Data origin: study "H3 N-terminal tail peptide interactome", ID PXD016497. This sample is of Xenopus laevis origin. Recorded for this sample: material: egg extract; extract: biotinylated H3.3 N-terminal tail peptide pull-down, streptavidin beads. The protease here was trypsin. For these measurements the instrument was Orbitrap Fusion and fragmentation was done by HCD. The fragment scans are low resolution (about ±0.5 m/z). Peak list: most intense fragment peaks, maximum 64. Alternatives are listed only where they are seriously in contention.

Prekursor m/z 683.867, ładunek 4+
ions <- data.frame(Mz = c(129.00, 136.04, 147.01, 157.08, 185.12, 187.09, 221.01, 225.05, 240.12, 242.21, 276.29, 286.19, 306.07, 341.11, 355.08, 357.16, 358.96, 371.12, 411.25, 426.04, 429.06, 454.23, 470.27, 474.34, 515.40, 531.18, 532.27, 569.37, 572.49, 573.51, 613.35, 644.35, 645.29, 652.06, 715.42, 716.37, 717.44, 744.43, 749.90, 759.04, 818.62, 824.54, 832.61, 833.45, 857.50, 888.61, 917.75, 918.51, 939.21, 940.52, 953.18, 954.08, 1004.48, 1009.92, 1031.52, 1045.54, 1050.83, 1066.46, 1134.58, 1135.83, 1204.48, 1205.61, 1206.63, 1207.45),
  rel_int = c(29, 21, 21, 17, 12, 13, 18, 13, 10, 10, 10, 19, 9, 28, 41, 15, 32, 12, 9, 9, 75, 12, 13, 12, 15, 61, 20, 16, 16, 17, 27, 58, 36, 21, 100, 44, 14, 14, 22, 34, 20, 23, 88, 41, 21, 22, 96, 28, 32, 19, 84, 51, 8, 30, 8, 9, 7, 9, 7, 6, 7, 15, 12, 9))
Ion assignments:
y1 +K 147.01
y4 +DLV 474.34
y5 +G 531.18
y6 +I 644.35
y7 +A 715.42
b2 +AG 129.00
b15^2 759.04
b16^2 +F 832.61
b18^2 +IG 917.75
b19^2 +A 953.18
b20^2 +I 1009.92
y3-H2O 341.11
b5-H2O 426.04
b15-H2O^2 749.90
y5 iso1 532.27
y7 iso1 716.37
First choice: AGADEEKAETARLSSFIGAIAIGDLVK
Certainty: 99%
Close rivals: none
Molecular formula: C119H198N32O41
Monoisotopic mass: 2731.4392 Da
Stretches of unproven order: A1-G2, A3-S15, I17-G18, D24-V26